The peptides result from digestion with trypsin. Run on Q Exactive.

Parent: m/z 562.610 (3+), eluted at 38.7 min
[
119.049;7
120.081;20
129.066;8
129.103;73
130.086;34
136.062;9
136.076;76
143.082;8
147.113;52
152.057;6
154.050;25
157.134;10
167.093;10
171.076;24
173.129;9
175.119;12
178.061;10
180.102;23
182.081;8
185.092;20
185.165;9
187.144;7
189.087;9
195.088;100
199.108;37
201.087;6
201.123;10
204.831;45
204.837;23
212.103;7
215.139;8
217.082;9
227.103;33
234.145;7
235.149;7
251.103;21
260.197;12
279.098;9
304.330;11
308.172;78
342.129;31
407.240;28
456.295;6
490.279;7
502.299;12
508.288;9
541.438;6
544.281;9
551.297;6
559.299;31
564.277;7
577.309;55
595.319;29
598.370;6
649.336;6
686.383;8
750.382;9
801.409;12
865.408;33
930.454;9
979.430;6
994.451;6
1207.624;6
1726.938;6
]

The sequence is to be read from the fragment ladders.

Since the precursor at m/z 562.610 has charge 3+, its neutral mass is 1684.808 Da.

y series | from C-terminus | start H2O + H+ (19.018):
y1 147.113: +128.095 = K
y2 260.197: +113.084 = L/I
y4 502.299: +242.102 = a gap that may be N + Q (this step gives no order)
y5 649.336: +147.037 = M(+15.99)
y6 750.382: +101.046 = T
y7 865.408: +115.026 = D
y8 994.451: +129.043 = E
How far from the last y ion to MH+? 691.36 = a gap that this step does not resolve

b fragments, read from the N-terminus, starting with one proton (1.007):
b2 195.088: +194.081 = a gap that may be G + H (this step gives no order)
b3 308.172: +113.084 = L/I
b4 407.240: +99.068 = V
b5 508.288: +101.048 = T
b6 595.319: +87.031 = S

b 595.319 plus y 994.451 differs from the neutral mass plus two protons by 97.05 = P

From these steps alone: <194.081>LVTSPEDTM[Oxidation]<242.102>LK. Leu and Ile weigh the same, so both are written L.

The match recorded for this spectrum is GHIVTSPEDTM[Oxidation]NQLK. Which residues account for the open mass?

GH weighs 194.080, for the gap of 194.081.
NQ weighs 242.102, for the gap of 242.102.
The peptide's calculated mass is 1684.809 Da.

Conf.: almost certain
Peak annotations:
195.088 b2
308.172 b3
129.103 y1-H2O
577.309 b6-H2O
147.113 y1
130.086 y1-NH3
865.408 y7
342.129 PED internal
595.319 b6
407.240 b4
260.197 y2
502.299 y4
801.409 y7-CH4SO
167.093 a2
508.288 b5
930.454 y8-CH4SO
750.382 y6
686.383 y6-CH4SO
490.279 b5-H2O
649.336 y5
994.451 y8